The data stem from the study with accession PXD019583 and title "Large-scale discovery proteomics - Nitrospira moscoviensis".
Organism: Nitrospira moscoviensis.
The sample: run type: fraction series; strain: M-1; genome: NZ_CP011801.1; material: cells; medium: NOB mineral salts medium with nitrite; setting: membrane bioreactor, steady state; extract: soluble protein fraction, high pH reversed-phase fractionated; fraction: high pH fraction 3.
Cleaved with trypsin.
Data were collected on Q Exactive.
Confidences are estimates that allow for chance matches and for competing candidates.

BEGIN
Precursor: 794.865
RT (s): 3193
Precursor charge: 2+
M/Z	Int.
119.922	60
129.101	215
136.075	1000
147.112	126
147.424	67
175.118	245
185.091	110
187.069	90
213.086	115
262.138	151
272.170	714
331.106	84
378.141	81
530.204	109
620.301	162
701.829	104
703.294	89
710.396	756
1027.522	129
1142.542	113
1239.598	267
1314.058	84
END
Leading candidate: ADYPN[+0.9840]TTDPFKYR 99%
Formula: C72H101N17O24 | Theoretical neutral mass: 1587.7205 Da | Share of listed intensity explained: 66% | Backbone bonds with an ion: 6 of 12 | Source protein: Cyanate hydratase (cynS, A0A0K2GAS4) | Taxon: Nitrospira moscoviensis | Measured neutral mass: 1587.715 Da | Order not shown by the fragments: A1-D2, T6-D8, P9-Y12
Annotated peaks:
mz,ion
136.075,imm(Y)
175.118,y1
185.091,internal-PN[+0.9840]-CO
187.069,b2
213.086,internal-PN[+0.9840]
530.204,internal-PN[+0.9840]TTD
620.301,y10²⁺
701.829,y11²⁺
710.396,y5
1027.522,y8
1142.542,y9
1239.598,y10